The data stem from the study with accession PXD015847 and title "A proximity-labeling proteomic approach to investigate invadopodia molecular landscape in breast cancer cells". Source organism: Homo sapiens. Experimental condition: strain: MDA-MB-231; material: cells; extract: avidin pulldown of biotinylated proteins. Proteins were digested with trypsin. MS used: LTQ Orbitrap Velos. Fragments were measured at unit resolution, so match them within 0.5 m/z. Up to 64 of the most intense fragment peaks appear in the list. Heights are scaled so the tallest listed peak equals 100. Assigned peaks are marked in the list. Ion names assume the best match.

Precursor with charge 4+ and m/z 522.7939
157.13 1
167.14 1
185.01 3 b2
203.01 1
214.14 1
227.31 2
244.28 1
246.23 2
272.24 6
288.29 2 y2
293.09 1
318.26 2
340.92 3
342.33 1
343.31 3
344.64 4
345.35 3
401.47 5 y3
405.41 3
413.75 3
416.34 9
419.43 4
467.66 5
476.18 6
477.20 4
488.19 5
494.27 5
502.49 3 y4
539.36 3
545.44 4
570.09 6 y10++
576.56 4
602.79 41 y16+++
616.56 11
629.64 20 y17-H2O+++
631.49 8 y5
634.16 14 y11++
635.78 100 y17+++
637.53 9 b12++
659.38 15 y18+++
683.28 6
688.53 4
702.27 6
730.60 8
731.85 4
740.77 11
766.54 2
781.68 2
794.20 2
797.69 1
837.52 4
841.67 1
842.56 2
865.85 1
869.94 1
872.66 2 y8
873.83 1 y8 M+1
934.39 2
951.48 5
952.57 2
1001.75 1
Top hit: (ac)-AAVGRPLDKHEGALETLLR
Match confidence: fair
Also possible: none
Neutral mass: 2087.146 Da